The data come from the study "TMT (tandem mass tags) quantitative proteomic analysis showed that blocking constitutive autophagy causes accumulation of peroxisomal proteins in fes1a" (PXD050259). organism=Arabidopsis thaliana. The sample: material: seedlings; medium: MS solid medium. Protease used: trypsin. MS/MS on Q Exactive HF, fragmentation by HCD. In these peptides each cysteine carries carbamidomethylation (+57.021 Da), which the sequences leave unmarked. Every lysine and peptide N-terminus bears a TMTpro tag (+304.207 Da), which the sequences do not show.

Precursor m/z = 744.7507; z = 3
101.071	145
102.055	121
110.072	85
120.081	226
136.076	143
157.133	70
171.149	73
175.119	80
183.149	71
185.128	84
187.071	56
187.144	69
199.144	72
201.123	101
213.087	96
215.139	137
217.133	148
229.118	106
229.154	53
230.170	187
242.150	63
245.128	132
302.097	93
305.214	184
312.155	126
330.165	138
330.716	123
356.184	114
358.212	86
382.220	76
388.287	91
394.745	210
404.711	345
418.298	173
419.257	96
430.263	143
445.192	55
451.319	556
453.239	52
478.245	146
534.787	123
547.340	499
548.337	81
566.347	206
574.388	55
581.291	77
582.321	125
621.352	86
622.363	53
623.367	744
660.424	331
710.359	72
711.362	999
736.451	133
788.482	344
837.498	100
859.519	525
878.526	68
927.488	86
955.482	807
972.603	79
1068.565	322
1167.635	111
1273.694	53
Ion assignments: 451.319 [y1+], 566.347 [y2+], 623.367 [y3+], 736.451 [y4+], 837.498 [y5+], 419.257 [b1+], 582.321 [b2+], 711.362 [b3+], 955.482 [b5+], 1068.565 [b6+], 1167.635 [b7+], 548.337 [y2-H2O+], 927.488 [a5+], 171.149 [internal VV-CO], 187.144 [internal TI-CO], 199.144 [internal VV], 201.123 [internal VE-CO], 215.139 [internal TI], 217.133 [internal PF-CO], 229.118 [internal VE], 245.128 [internal PF], 312.155 [internal VET-H2O], 330.165 [internal VET], 358.212 [internal PFI], 102.055 [immonium E], 120.081 [immonium F], 136.076 [immonium Y], 305.214 [whole tag]
Rank 1: NYEPFIVVETIGDK - 99%
Modifications: only the fixed ones | Chemical formula: C91[13C]14H164N18[15N]4O30 | Precursor error: -1.4 ppm | Bonds covered: 11 of 13 | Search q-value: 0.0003 | Order taken from the database: P4-F5, V8-E9